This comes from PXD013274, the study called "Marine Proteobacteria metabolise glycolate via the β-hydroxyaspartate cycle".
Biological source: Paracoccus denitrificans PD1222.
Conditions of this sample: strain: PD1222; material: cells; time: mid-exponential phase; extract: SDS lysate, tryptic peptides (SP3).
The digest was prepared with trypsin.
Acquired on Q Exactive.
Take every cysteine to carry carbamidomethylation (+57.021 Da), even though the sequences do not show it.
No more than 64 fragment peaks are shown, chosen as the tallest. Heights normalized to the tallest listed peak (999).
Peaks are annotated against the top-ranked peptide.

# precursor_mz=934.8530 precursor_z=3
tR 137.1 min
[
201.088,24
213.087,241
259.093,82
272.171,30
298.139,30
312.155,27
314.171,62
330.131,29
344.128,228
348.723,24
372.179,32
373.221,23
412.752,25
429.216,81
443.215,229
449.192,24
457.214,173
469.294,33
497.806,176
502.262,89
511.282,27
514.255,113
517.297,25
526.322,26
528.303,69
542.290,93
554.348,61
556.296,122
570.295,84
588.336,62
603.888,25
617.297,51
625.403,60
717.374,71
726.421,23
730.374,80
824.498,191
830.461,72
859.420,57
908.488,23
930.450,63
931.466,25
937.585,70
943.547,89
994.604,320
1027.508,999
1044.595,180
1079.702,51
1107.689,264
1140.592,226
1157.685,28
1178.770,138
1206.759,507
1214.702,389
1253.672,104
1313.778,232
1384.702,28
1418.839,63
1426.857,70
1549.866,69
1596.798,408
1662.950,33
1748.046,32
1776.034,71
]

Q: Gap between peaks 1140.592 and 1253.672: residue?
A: The difference is 113.080, which corresponds to leucine or isoleucine (L/I), residue mass 113.084.

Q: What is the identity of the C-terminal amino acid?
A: Arginine [R].

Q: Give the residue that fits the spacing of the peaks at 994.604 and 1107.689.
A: Gap: 113.085 | Match: leucine or isoleucine (L/I) | Residue mass: 113.084

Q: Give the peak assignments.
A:
272.171 y2
373.221 y3
502.262 y4
617.297 y5
730.374 y6
859.420 y7
930.450 y8
1027.508 y9
514.255 y9^2+
1140.592 y10
1253.672 y11
1384.702 y12
1596.798 y14
625.403 b5
348.723 b6^2+
824.498 b7
412.752 b7^2+
937.585 b8
469.294 b8^2+
994.604 b9
497.806 b9^2+
1107.689 b10
554.348 b10^2+
1206.759 b11
603.888 b11^2+
1418.839 b13
1549.866 b14
1662.950 b15
1776.034 b16
457.214 y8-NH3^2+
1178.770 a11
1748.046 a16
201.088 int. AE
213.087 int. PD
298.139 int. PAE
312.155 int. VPD
344.128 int. PDM
570.295 int. PDMIL

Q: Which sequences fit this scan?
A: RLELLAQIGIVPDMILPAEIDETPR
Confidence in the match: 99%
Runners-up: none found
Another precursor seems to contribute: LAEEIVGLTLLEAQELK (2+, m/z 935.03): b3 314.171, b4 443.215, y4 517.297, b5 556.296, y5 588.336, y6 717.374, y7 830.461, y8 943.547, y9 1044.595, y10 1157.685, y11 1214.702, y13 1426.857